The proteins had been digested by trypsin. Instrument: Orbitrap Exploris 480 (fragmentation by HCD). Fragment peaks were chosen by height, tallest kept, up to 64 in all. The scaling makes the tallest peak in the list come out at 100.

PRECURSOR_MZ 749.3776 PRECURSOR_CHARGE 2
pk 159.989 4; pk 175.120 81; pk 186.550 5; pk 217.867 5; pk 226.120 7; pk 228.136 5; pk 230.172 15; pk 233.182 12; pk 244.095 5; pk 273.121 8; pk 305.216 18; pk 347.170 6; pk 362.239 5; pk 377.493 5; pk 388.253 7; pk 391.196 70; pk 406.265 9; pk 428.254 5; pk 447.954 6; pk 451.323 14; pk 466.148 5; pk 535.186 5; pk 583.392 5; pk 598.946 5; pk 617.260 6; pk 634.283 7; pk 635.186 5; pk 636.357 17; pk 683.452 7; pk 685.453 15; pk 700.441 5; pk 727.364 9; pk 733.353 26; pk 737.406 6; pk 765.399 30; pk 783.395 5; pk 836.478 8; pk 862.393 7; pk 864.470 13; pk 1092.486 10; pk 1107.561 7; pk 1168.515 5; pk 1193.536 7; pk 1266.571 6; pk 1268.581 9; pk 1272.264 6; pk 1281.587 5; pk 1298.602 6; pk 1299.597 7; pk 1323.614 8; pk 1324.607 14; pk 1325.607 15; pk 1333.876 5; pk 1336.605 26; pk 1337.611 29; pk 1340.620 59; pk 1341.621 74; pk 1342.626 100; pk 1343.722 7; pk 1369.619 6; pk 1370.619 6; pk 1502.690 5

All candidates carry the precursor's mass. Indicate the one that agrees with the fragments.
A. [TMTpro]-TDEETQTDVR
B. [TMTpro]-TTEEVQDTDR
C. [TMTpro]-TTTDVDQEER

Option: B; peptide: [TMTpro]-TTEEVQDTDR. b and y ions with a match: 4 for A, 11 for B and 4 for C.

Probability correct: 0.99
Identified fragments:
ion	m/z
y1	175.120
y2-17	273.121
tag ion	305.216
y3	391.196
b1	406.265
y5-17	617.260
y5	634.283
b3	636.357
y6	733.353
a4	737.406
b4	765.399
a5	836.478
y7	862.393
b5	864.470
y9	1092.486
b7	1107.561